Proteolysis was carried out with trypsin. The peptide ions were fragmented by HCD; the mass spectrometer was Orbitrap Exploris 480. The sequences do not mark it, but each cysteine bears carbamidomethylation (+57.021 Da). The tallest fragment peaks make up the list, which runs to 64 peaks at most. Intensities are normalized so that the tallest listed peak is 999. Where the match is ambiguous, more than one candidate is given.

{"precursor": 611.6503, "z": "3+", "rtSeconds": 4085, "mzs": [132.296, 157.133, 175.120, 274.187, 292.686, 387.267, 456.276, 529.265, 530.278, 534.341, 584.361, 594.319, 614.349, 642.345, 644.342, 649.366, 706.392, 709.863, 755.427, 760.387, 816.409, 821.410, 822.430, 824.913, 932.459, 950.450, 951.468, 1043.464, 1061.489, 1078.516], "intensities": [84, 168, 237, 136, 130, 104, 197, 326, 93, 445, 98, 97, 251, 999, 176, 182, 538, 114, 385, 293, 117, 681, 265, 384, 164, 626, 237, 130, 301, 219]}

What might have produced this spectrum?
KEAEALLQEDGDFLVR
Reliability: 99%

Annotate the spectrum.
y1 at 175.120; y2 at 274.187; y3 at 387.267; b5 at 529.265; y4 at 534.341; a6 at 614.349; b6 at 642.345; y11-NH3++ at 644.342; y5 at 649.366; y6 at 706.392; b7 at 755.427; y7 at 821.410; y8-H2O at 932.459; y8 at 950.450; y9-NH3 at 1061.489; y9 at 1078.516

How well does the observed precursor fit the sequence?
The mass error is -1.4 ppm, as the calculated m/z is 611.6511.

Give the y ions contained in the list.
y1, y2, y3, y4, y5, y6, y7, y8 and y9.

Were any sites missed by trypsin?
The enzyme failed to cut after K1, giving a count of 1.